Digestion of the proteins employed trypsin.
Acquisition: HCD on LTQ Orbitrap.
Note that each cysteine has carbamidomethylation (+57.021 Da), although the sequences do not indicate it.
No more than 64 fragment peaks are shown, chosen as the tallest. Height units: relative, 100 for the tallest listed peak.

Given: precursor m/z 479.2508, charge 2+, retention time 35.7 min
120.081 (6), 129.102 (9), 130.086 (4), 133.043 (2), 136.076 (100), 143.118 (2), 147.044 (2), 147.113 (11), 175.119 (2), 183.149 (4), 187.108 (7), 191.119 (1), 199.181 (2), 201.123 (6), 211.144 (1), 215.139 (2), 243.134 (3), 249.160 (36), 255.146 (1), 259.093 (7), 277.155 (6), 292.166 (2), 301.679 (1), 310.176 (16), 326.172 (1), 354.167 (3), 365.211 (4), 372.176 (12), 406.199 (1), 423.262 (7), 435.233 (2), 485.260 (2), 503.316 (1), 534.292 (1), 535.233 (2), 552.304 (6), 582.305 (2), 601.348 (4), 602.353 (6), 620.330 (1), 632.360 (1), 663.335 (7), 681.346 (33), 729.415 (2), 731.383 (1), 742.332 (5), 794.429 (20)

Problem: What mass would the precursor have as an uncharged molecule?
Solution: The calculation (m/z − 1.00728) × 2 returns 956.487 Da.

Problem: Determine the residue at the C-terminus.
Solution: K (lysine).

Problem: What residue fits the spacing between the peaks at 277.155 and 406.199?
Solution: The spacing of 129.044 matches glutamate (E), whose residue mass is 129.043.

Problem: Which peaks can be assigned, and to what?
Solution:
y1 +K 147.11
y2 +Y 310.18
y3 +L 423.26
y4 +E 552.30
y5 +E 681.35
y6 +L 794.43
b2 +YL 277.16
b3 +E 406.20
y1-H2O 129.10
y1-NH3 130.09
y2-H2O 292.17
y4-H2O 534.29
y5-H2O 663.34
a2 249.16
LE-CO internal 215.14
LE internal 243.13
EE internal 259.09
LEE-H2O internal 354.17
LEE internal 372.18
LEEL internal 485.26
imm(Y) 136.08

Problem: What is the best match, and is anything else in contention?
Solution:
1) YLEELYK 0.99

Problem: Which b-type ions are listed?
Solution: b2 and b3.

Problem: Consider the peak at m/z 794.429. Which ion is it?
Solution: It is y6 at m/z 794.429: the last 6 residues (LEELYK), charge 1+.

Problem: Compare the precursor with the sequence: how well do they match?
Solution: theoretical_mz=479.2500; error=+1.6 ppm.